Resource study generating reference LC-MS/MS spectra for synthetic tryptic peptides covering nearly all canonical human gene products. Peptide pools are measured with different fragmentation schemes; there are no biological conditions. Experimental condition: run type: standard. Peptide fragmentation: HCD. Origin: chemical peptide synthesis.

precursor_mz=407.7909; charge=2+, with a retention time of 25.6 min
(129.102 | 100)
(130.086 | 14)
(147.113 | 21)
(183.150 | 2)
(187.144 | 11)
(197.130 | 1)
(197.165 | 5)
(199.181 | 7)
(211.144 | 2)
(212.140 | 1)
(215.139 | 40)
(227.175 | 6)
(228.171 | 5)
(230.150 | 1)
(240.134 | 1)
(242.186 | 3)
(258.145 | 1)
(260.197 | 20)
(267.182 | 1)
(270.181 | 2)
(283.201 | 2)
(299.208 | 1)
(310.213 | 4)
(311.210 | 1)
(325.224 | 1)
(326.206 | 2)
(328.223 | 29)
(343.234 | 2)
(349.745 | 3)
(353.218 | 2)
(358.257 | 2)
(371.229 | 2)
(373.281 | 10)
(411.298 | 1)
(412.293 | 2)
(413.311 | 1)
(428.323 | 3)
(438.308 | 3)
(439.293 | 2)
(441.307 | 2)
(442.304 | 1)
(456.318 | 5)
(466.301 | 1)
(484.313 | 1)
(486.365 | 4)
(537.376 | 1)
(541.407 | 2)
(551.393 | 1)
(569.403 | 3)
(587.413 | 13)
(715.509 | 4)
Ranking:
  VKTLLIK | 99%
Modified residues: none | Precursor mass error: -1.9 ppm | Order not shown by the fragments: none
What each peak is:
(129.102 | 100) [y1-H2O]
(130.086 | 14) [y1-NH3]
(147.113 | 21) [y1]
(183.150 | 2) [?]
(187.144 | 11) [?]
(197.130 | 1) [?]
(197.165 | 5) [?]
(199.181 | 7) [?]
(211.144 | 2) [b2-NH3]
(212.140 | 1) [?]
(215.139 | 40) [?]
(227.175 | 6) [?]
(228.171 | 5) [b2]
(230.150 | 1) [?]
(240.134 | 1) [?]
(242.186 | 3) [y2-H2O]
(258.145 | 1) [?]
(260.197 | 20) [y2]
(267.182 | 1) [?]
(270.181 | 2) [?]
(283.201 | 2) [?]
(299.208 | 1) [?]
(310.213 | 4) [int(TLL-H2O)]
(311.210 | 1) [b3-H2O]
(325.224 | 1) [int(KTL-H2O)]
(326.206 | 2) [?]
(328.223 | 29) [int(TLL)]
(343.234 | 2) [int(KTL)]
(349.745 | 3) [y6-NH3++]
(353.218 | 2) [?]
(358.257 | 2) [y6++]
(371.229 | 2) [?]
(373.281 | 10) [y3]
(411.298 | 1) [?]
(412.293 | 2) [?]
(413.311 | 1) [?]
(428.323 | 3) [?]
(438.308 | 3) [?]
(439.293 | 2) [?]
(441.307 | 2) [int(TLLI)]
(442.304 | 1) [b4]
(456.318 | 5) [int(KTLL)]
(466.301 | 1) [?]
(484.313 | 1) [?]
(486.365 | 4) [y4]
(537.376 | 1) [b5-H2O]
(541.407 | 2) [?]
(551.393 | 1) [?]
(569.403 | 3) [y5-H2O]
(587.413 | 13) [y5]
(715.509 | 4) [y6]